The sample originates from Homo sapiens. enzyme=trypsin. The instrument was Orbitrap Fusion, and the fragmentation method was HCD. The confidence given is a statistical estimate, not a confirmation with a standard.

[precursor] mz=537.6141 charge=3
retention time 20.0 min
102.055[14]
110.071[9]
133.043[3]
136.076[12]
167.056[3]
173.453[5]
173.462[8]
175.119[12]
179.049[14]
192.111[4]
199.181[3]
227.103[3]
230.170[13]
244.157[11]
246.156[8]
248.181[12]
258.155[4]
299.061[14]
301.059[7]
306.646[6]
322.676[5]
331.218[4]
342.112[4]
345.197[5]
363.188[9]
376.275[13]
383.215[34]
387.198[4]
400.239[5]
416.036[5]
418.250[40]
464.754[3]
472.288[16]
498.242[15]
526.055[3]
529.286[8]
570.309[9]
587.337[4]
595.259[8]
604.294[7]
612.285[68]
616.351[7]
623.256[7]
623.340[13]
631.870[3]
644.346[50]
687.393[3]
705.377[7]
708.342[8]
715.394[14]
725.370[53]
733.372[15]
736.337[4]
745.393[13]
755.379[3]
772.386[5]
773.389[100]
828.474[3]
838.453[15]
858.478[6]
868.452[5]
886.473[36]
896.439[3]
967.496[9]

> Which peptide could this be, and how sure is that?
(tmt)-TSPEELLNDHAR
Confidence: secure

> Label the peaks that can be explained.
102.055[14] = imm E
110.071[9] = imm H
133.043[3] = unassigned
136.076[12] = unassigned
167.056[3] = unassigned
173.453[5] = unassigned
173.462[8] = unassigned
175.119[12] = y1
179.049[14] = unassigned
192.111[4] = y3++
199.181[3] = unassigned
227.103[3] = internal-PE
230.170[13] = whole tag
244.157[11] = unassigned
246.156[8] = y2
248.181[12] = unassigned
258.155[4] = unassigned
299.061[14] = unassigned
301.059[7] = unassigned
306.646[6] = y5++
322.676[5] = unassigned
331.218[4] = b1
342.112[4] = unassigned
345.197[5] = unassigned
363.188[9] = y6++
376.275[13] = unassigned
383.215[34] = y3
387.198[4] = unassigned
400.239[5] = b2-H2O
416.036[5] = unassigned
418.250[40] = b2
464.754[3] = unassigned
472.288[16] = unassigned
498.242[15] = y4
526.055[3] = unassigned
529.286[8] = unassigned
570.309[9] = unassigned
587.337[4] = unassigned
595.259[8] = y5-NH3
604.294[7] = unassigned
612.285[68] = y5
616.351[7] = a4
623.256[7] = unassigned
623.340[13] = unassigned
631.870[3] = unassigned
644.346[50] = b4
687.393[3] = unassigned
705.377[7] = unassigned
708.342[8] = y6-NH3
715.394[14] = unassigned
725.370[53] = y6
733.372[15] = unassigned
736.337[4] = unassigned
745.393[13] = a5
755.379[3] = b5-H2O
772.386[5] = unassigned
773.389[100] = b5
828.474[3] = unassigned
838.453[15] = y7
858.478[6] = a6
868.452[5] = unassigned
886.473[36] = b6
896.439[3] = unassigned
967.496[9] = y8